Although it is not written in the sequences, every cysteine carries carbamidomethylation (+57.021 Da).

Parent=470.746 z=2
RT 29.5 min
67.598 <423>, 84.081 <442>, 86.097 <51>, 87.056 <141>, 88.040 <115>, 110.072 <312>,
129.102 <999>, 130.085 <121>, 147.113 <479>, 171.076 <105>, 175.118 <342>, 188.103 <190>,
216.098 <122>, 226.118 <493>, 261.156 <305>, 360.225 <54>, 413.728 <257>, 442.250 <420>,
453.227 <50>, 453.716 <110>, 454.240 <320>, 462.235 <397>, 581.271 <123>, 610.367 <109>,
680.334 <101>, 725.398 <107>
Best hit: NTDHLVNK
Match confidence: 99%
PTMs: none
Molecular formula: C39H65N13O14
Monoisotopic mass: 939.4774 Da
Intensity explained: 66%
Bonds covered: 6 of 7
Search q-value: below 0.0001
Order taken from the database: H4-L5
Explained peaks:
67.598 <423> ?, 84.081 <442> Imm-K-17, 86.097 <51> Imm-L/I, 87.056 <141> a1, 88.040 <115> Imm-D, 110.072 <312> Imm-H,
129.102 <999> y1-18, 130.085 <121> y1-17, 147.113 <479> y1, 171.076 <105> ?, 175.118 <342> ?, 188.103 <190> a2,
216.098 <122> b2, 226.118 <493> ?, 261.156 <305> y2, 360.225 <54> y3, 413.728 <257> y7(2+), 442.250 <420> ?,
453.227 <50> ?, 453.716 <110> ?, 454.240 <320> ?, 462.235 <397> parent-17(2+), 581.271 <123> b5, 610.367 <109> y5,
680.334 <101> b6, 725.398 <107> y6

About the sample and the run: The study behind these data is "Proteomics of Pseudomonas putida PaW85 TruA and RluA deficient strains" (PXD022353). The biological source of the sample is Pseudomonas putida KT2440. The sample: strain: PaW85 (KT2440 isogenic); material: whole cells; genotype: wild type; medium: M9 glucose + casamino acids; time: mid-log phase. Protein digestion was performed with trypsin. The instrument used was LTQ Orbitrap XL.